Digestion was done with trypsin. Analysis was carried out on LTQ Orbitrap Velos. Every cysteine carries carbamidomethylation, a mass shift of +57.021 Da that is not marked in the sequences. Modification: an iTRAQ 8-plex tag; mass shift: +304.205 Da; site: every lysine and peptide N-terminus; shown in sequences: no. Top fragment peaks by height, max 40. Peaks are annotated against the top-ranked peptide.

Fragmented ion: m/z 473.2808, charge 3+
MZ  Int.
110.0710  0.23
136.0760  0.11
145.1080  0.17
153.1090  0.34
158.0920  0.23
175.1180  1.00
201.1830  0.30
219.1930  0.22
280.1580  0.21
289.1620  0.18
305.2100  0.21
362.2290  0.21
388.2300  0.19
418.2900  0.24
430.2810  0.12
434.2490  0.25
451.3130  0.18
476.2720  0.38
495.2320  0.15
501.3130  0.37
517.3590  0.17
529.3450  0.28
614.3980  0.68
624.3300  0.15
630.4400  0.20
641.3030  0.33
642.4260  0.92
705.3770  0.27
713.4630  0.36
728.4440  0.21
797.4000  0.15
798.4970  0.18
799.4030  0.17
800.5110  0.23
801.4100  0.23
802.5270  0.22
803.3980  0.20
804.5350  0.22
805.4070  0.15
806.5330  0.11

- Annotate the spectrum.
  {"175.1180": "y1 +R", "388.2300": "y3 +NV", "501.3130": "y4 +I", "614.3980": "y5 +L", "713.4630": "y6 +V", "362.2290": "b1 +G", "476.2720": "b2 +N", "705.3770": "b4 +TQ", "158.0920": "y1-NH3", "305.2100": "cleaved tag"}

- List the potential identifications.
  GNTQVLINVR, probable, 90%

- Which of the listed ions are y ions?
  y1, y3, y4, y5 and y6.